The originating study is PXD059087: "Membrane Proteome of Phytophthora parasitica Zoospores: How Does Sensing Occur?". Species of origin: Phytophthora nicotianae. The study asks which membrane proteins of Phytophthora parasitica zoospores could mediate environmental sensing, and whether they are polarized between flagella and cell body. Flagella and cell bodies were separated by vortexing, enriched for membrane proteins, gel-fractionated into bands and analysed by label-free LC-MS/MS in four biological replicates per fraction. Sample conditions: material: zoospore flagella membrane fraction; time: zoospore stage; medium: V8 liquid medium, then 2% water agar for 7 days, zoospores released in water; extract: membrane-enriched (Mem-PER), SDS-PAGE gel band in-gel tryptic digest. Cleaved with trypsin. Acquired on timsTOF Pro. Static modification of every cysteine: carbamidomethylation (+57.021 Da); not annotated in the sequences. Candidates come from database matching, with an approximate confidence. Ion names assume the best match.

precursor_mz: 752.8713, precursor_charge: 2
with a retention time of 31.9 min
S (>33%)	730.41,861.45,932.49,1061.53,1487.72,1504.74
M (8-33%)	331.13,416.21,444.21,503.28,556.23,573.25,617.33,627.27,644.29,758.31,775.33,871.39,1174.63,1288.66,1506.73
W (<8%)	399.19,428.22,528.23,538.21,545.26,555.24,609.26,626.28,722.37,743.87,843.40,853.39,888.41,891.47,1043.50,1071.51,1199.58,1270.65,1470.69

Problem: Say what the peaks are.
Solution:
b3	331.13
a4	416.21
b4	444.21
y5	503.28
a5	545.26
b5-H2O	555.24
b5-NH3	556.23
b5	573.25
y6	617.33
b6-H2O	626.28
b6-NH3	627.27
b6	644.29
y7	730.41
parent-H2O++	743.87
b7-NH3	758.31
b7	775.33
y8	861.45
b8-NH3	871.39
b8	888.41
y9	932.49
y10	1061.53
y11	1174.63
y12-H2O	1270.65
y12	1288.66
parent	1504.74

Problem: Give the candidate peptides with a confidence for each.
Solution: TDNLEAMLNGGLEK
Confidence: 99%
Alternative assignments: none close

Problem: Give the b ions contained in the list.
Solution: b3, b4, b5, b6, b7 and b8.

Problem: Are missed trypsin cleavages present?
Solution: Zero.